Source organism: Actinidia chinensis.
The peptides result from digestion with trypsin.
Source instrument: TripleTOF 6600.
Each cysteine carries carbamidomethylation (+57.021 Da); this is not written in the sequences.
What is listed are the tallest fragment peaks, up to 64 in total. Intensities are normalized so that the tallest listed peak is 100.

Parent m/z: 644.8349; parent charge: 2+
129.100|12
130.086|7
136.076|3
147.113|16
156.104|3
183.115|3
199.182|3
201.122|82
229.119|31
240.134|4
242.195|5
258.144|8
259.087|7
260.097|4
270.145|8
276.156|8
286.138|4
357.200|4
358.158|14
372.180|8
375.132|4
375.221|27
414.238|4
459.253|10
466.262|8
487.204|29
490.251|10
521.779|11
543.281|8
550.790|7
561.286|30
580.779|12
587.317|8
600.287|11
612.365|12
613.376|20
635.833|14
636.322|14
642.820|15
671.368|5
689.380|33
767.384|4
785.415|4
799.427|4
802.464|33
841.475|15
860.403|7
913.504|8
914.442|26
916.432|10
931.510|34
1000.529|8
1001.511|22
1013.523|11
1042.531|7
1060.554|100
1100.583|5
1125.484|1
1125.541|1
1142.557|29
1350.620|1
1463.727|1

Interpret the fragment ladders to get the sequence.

Precursor m/z 644.8349 at 2+ works out to 1287.655 Da neutral mass.

y ladder (C-terminus first), start = water + proton (19.018):
y1 147.113: +128.095 = K
y2 276.156: +129.043 = E
y3 375.221: +99.065 = V
y4 490.251: +115.030 = D
y5 561.286: +71.035 = A
y6 689.380: +128.094 = K
y7 802.464: +113.084 = L/I
y8 931.510: +129.046 = E
y9 1060.554: +129.044 = E
From the last y ion up to MH+: 228.11 = a gap, perhaps D + L/I, or E + V, or M + P

b ions read from the N-terminal end; the starting point is a proton (1.007):
b2 229.119: +228.112 = a gap, perhaps D + L/I, or E + V, or M + P
b3 358.158: +129.039 = E
b4 487.204: +129.046 = E
b5 600.287: +113.083 = L/I
b7 799.427: +199.140 = a gap, perhaps A + K
b8 914.442: +115.015 = D
b9 1013.523: +99.081 = V
b10 1142.557: +129.034 = E
Beyond the last b ion, up to the whole peptide (MH+, less water): 128.09 = K

Together the steps give [228.112 Da]EELKADVEK, with each open stretch written as its mass. L is written for L/I.

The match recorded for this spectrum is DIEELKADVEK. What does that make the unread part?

DI accounts for the 228.112 gap (calc. 228.111).
Peptide mass: 1287.656 Da (calculated).

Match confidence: 99%
Interpreted peaks: 1060.55 [y(9)]; 201.12 [a(2)]; 931.51 [y(8)]; 689.38 [y(6)]; 802.46 [y(7)]; 229.12 [b(2)]; 561.29 [y(5)]; 1142.56 [b(10)]; 487.20 [b(4)]; 375.22 [y(3)]; 914.44 [b(8)]; 147.11 [y(1)]; 636.32 [precursor-17^2]; 358.16 [b(3)]; 635.83 [precursor-18^2]; 129.10 [y(1)-18]; 600.29 [b(5)]; 1013.52 [b(9)]; 521.78 [y(9)-18^2]; 490.25 [y(4)]; 543.28 [y(5)-18]; 466.26 [y(8)^2]; 258.14 [y(2)-18]; 276.16 [y(2)]; 587.32 [y(10)^2]; 913.50 [y(8)-18]; 130.09 [y(1)-17]; 1042.53 [y(9)-18]; 671.37 [y(6)-18]; 799.43 [b(7)]; 286.14 [internal-ADV]; 1125.54 [b(10)-17]